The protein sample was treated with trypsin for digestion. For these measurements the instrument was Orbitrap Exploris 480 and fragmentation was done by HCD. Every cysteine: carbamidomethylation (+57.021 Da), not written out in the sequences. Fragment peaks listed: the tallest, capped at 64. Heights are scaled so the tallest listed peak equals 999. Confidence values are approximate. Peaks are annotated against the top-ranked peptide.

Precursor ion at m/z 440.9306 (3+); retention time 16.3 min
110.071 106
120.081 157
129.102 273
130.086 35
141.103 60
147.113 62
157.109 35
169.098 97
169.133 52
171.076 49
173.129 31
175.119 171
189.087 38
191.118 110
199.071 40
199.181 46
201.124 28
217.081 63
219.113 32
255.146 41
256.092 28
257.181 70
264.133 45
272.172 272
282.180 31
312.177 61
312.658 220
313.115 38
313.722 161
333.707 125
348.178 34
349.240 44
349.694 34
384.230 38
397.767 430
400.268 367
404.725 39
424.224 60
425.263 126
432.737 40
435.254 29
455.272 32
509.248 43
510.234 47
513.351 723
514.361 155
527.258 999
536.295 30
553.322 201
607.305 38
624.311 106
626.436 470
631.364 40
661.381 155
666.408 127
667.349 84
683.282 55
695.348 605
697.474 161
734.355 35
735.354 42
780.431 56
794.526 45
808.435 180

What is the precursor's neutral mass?
Taking the proton mass 1.00728 off the m/z and then multiplying by 3 gives 1319.770 Da.

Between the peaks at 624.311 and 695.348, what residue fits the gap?
Spacing 71.037 -> alanine (A), residue mass 71.037.

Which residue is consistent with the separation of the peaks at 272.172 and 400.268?
A residue mass of 128.095, that of lysine (K), matches the observed gap of 128.096.

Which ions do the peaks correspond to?
175.119 is y1 +R, 272.172 is y2 +P, 400.268 is y3 +K, 513.351 is y4 +L, 257.181 is y4 2+, 626.436 is y5 +L, 313.722 is y5 2+, 697.474 is y6 +A, 349.240 is y6 2+, 794.526 is y7 +P, 397.767 is y7 2+, 527.258 is b5, 264.133 is b5 2+, 624.311 is b6 +P, 312.658 is b6 2+, 695.348 is b7 +A, 348.178 is b7 2+, 808.435 is b8 +L, 157.109 is y1-H2O, 255.146 is y2-NH3, 509.248 is b5-H2O, 510.234 is b5-NH3, 667.349 is a7, 435.254 is p-NH3 3+, 141.103 is internal PA-CO, 169.098 is internal PA, 189.087 is internal TD-CO, 199.071 is internal TD-H2O, 217.081 is internal TD, 282.180 is internal PAL

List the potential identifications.
RPGTDPALLKPR
Match confidence: 0.99

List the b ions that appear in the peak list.
b5, b6, b7 and b8.

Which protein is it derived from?
Translation initiation factor IF-2, mitochondrial (Mtif2, Q91YJ5), residues 168 to 179.